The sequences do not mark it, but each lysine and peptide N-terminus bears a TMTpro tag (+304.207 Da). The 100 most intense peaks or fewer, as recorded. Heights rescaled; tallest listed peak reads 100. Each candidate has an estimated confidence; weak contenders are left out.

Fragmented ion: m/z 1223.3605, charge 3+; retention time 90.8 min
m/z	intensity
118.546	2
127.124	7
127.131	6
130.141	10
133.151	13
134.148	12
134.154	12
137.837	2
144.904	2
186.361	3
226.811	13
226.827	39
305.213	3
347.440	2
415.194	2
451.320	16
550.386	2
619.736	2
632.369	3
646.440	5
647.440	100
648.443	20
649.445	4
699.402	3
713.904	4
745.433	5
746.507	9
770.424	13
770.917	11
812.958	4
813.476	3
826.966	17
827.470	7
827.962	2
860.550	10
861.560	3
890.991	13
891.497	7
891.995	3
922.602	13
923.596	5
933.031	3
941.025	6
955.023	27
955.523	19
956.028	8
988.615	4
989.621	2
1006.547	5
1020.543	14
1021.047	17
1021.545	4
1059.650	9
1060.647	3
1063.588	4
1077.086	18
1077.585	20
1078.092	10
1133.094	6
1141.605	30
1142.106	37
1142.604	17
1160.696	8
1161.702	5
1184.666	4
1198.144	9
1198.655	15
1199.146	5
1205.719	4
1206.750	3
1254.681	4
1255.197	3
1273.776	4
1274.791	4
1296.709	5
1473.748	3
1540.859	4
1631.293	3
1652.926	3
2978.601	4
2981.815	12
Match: GQKPGEGYNIQQMLEILTAQNVPVK
Posterior probability: 99%
Elemental formula: C145[13C]21H274N36[15N]6O47S; Monoisotopic mass: 3667.0589 Da; Explained intensity: 78%; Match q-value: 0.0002; Stretches of unproven order: G1-K3, P4-G5, G7-N9
Marked peaks:
| m/z | ion |
|---|---|
| 647.440 | y3 |
| 1142.106 | b15++ 13C |
| 1141.605 | b15++ |
| 955.023 | b12++ |
| 1077.585 | b14++ 13C |
| 648.443 | y3 13C |
| 955.523 | b12++ 13C |
| 1077.086 | b14++ |
| 826.966 | b10++ |
| 1021.047 | b13++ 13C |
| 1142.604 | b15++ 13C2 |
| 451.320 | y1 |
| 1198.655 | b16++ 13C |
| 1020.543 | b13++ |
| 922.602 | b3 |
| 133.151 | tag reporter |
| 890.991 | b11++ |
| 770.424 | b9++ |
| 134.148 | tag reporter |
| 134.154 | tag reporter |
| 130.141 | tag reporter |
| 1078.092 | b14++ 13C2 |
| 860.550 | y5 |
| 1059.650 | y7 |
| 746.507 | y4 |
| 1198.144 | b16++ |
| 1160.696 | y8 |
| 956.028 | b12++ 13C2 |
| 891.497 | b11++ 13C |
| 827.470 | b10++ 13C |
| 127.124 | tag reporter |
| 1133.094 | b15-NH3++ |
| 127.131 | tag reporter |
| 1296.709 | y20++ |
| 1161.702 | y8 13C |
| 1199.146 | b16++ 13C2 |
| 649.445 | y3 13C2 |
| 1254.681 | b17++ |
| 1273.776 | y9 |
| 1021.545 | b13++ 13C2 |
| 1205.719 | b6 |
| 988.615 | y6 |
| 891.995 | b11++ 13C2 |
| 1060.647 | y7 13C |
| 1652.926 | b10 |
| 861.560 | y5 13C |
| 305.213 | tag ion |
| 550.386 | y2 |
| 415.194 | int(TAQN) |
| 989.621 | y6 13C |

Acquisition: Proteolysis was carried out with trypsin. The mass spectrometer used for acquisition was Orbitrap Fusion Lumos.